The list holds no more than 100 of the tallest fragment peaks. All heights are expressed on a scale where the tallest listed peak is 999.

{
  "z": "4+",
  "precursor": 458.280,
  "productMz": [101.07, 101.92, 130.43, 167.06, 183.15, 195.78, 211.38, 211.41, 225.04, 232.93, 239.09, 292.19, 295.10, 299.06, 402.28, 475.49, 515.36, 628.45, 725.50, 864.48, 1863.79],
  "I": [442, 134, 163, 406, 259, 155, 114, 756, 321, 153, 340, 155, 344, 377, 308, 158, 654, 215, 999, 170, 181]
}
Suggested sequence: ESVLQHGILQPLIVRK
Match probability: 0.90
Chemical formula: C83H144N24O22; Share of listed intensity explained: 38%; Bonds covered: 4 of 15; Source protein: Stage 0 sporulation protein J (spo0J, P26497); Taxon: Bacillus subtilis; Observed mass: 1829.091 Da
Fragment matches: 402.28 -> y3, 515.36 -> y4, 628.45 -> y5, 725.50 -> y6, 101.07 -> imm. Q

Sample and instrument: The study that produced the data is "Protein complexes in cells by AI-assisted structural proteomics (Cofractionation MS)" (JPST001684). Organism(s): Bacillus subtilis subsp. subtilis str. 168. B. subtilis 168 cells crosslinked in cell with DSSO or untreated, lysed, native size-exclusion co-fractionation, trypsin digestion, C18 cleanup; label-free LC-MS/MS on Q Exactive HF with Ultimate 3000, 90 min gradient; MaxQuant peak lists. Sample conditions: strain: 168. Protease used: trypsin.